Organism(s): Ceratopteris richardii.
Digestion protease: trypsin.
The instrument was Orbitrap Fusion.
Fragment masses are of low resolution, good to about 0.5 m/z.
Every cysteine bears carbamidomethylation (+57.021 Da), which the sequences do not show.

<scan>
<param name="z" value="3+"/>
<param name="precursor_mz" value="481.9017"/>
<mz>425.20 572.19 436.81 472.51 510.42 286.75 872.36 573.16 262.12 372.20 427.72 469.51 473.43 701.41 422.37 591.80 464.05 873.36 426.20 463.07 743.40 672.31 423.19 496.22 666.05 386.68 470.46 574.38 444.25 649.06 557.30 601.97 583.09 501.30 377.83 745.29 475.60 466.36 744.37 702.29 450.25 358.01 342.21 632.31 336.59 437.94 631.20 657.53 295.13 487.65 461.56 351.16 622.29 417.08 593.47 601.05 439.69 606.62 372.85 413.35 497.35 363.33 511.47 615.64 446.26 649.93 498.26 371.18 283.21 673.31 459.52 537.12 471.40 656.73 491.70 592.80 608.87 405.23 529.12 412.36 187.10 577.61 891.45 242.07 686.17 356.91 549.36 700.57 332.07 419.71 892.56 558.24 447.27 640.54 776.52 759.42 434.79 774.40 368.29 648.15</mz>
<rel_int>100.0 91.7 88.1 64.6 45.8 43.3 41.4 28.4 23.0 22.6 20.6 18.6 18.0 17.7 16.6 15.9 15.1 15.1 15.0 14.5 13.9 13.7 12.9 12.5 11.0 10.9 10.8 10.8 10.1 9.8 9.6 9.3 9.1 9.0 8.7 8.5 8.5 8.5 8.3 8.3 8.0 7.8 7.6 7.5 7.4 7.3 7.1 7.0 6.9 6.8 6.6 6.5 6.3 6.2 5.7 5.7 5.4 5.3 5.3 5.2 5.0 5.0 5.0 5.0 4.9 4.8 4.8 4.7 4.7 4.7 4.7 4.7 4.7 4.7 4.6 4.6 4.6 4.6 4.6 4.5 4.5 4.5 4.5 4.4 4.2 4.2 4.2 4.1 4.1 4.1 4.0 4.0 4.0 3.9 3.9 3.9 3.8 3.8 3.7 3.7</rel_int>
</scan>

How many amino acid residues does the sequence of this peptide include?
The peptide has 11 residues.

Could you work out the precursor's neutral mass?
1442.683 Da, the result of (m/z minus 1.00728) times 3.

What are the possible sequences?
IKEWDAEFYSR
Certainty: 99%

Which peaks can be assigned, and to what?
242.07 [b2]; 262.12 [y2]; 286.75 [y4(2+)]; 351.16 [y5(2+)]; 371.18 [b3]; 372.20 [b6(2+)]; 377.83 [y6-H2O(2+)]; 386.68 [y6(2+)]; 425.20 [y3]; 426.20 [y3+i]; 427.72 [b7-H2O(2+)]; 436.81 [b7(2+)]; 444.25 [y7(2+) or y10(3+)]; 501.30 [b8-H2O(2+)]; 510.42 [b8(2+)]; 557.30 [b4]; 558.24 [b4+i]; 572.19 [y4]; 573.16 [y4+i]; 591.80 [b9(2+)]; 601.97 [y9(2+)]; 666.05 [y10(2+)]; 672.31 [b5]; 673.31 [b5+i]; 701.41 [y5]; 702.29 [y5+i]; 743.40 [b6]; 744.37 [b6+i]; 872.36 [b7]; 873.36 [b7+i]